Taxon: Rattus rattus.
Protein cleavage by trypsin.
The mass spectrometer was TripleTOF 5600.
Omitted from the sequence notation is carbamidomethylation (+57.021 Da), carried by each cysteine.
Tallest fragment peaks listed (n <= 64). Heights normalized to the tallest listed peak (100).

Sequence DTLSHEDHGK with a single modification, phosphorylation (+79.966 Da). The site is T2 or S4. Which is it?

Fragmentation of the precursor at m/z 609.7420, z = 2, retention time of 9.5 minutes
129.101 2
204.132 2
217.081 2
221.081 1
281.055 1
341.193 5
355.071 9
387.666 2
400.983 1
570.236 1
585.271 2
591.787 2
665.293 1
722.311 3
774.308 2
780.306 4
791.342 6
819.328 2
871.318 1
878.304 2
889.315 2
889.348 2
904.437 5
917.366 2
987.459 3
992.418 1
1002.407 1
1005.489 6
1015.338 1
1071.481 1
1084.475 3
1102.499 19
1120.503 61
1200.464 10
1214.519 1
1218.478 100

It sits on S4: DTLS[Phospho]HEDHGK. Putting the modification on S4 matches b2 at 217.081, y7 at 889.315 and y8 at 1002.407; putting it on T2 does not.

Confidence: 0.99
Peak assignments:
- y1-H2O, 129.101
- y2, 204.132
- b2, 217.081
- y3, 341.193
- y5, 585.271
- b6-H3PO4, 665.293
- y6, 722.311
- b7-H3PO4, 780.306
- y7-H3PO4, 791.342
- y7-H2O, 871.318
- b7, 878.304
- y7, 889.315
- y8-H3PO4, 904.437
- b8-H3PO4, 917.366
- y8, 1002.407
- y9-H3PO4, 1005.489
- b8, 1015.338
- parent, 1218.478